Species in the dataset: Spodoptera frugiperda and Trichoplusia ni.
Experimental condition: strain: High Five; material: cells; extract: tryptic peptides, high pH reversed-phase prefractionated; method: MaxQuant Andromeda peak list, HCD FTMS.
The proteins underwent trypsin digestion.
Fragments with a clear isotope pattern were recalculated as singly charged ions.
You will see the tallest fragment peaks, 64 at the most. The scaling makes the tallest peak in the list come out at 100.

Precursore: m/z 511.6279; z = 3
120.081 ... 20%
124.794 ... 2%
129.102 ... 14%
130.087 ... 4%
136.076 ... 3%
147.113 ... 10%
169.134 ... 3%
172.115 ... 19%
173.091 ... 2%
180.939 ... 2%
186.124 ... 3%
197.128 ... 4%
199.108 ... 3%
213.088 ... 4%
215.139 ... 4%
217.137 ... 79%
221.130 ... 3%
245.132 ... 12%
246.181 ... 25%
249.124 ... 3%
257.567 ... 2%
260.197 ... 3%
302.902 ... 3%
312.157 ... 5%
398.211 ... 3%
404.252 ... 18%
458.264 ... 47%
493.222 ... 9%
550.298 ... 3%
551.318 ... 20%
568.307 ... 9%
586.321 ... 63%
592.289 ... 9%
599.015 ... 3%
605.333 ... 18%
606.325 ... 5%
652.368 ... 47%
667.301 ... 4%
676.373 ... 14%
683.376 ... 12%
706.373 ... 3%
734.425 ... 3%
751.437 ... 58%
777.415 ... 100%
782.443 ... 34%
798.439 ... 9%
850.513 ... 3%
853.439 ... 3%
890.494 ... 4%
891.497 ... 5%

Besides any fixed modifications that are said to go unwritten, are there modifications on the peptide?
Negative.

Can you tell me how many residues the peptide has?
Number of residues: 14.

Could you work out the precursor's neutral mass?
Neutral mass: 1531.862 Da; formula: (m/z − 1.00728) × 3.

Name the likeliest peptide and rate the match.
KQLTDPVVTFGSLK
P(correct): 99%
Other contenders: none

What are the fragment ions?
120.08: b2-H2O 2+, 129.10: y1-H2O, 130.09: y1-NH3, 147.11: y1, 169.13: int PV-CO, 197.13: int PV, 213.09: int DP, 215.14: int LT, 221.13: int TF-CO, 249.12: int TF, 260.20: y2, 312.16: int DPV, 404.25: y4, 551.32: y5, 568.31: b5-H2O, 586.32: b5, 652.37: y6, 683.38: b6, 751.44: y7, 782.44: b7, 850.51: y8

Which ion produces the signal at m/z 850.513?
m/z 850.513 is identified as y8, representing the last 8 residues (VVTFGSLK), charge 1+.

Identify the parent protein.
Endoplasmic reticulum resident protein 44 isoform X2 (LOC113504396, A0A7E5WP10, Trichoplusia ni), residues 238 to 251.